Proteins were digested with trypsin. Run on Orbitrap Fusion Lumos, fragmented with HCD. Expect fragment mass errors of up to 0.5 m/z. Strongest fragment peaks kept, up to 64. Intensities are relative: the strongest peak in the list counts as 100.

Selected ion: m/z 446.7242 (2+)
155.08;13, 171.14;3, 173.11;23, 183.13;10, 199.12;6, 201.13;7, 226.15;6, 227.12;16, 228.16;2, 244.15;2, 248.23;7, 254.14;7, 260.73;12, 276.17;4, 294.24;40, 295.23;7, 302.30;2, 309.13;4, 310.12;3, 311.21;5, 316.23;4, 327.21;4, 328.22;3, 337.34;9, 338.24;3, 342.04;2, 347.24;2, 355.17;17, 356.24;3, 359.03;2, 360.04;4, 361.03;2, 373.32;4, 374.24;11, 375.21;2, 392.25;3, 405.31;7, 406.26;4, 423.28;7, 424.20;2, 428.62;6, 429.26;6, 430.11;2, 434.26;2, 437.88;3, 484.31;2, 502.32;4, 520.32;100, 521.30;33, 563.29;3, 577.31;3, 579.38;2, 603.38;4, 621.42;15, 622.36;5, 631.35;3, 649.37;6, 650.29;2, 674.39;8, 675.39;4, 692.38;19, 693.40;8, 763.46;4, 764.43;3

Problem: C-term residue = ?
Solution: Lysine (K).

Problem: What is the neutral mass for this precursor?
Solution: 891.434 Da = 2 × (m/z − 1.00728).

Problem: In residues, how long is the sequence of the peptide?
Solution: 8 residues long.

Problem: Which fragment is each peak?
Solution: [(294.24, "y(2)"), (423.28, "y(3)"), (520.32, "y(4)"), (260.73, "y(4)^2"), (621.42, "y(5)"), (692.38, "y(6)"), (763.46, "y(7)"), (201.13, "b(2)"), (276.17, "y(2)-H2O"), (405.31, "y(3)-H2O"), (502.32, "y(4)-H2O"), (603.38, "y(5)-H2O"), (674.39, "y(6)-H2O"), (183.13, "b(2)-H2O"), (254.14, "b(3)-H2O"), (355.17, "b(4)-H2O"), (173.11, "a(2)"), (244.15, "a(3)"), (356.24, "b(4)-H2O iso1"), (424.20, "y(3) iso1"), (521.30, "y(4) iso1"), (622.36, "y(5) iso1"), (693.40, "y(6) iso1")]

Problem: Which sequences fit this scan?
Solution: EAATPEFK (99%)

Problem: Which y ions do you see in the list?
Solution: y2, y3, y4, y5, y6 and y7.

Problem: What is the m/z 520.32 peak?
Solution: m/z 520.32: y(4), the last 4 residues (PEFK), charge 1+.

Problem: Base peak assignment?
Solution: Peak m/z 520.32 -> y(4): the last 4 residues (PEFK), charge 1+.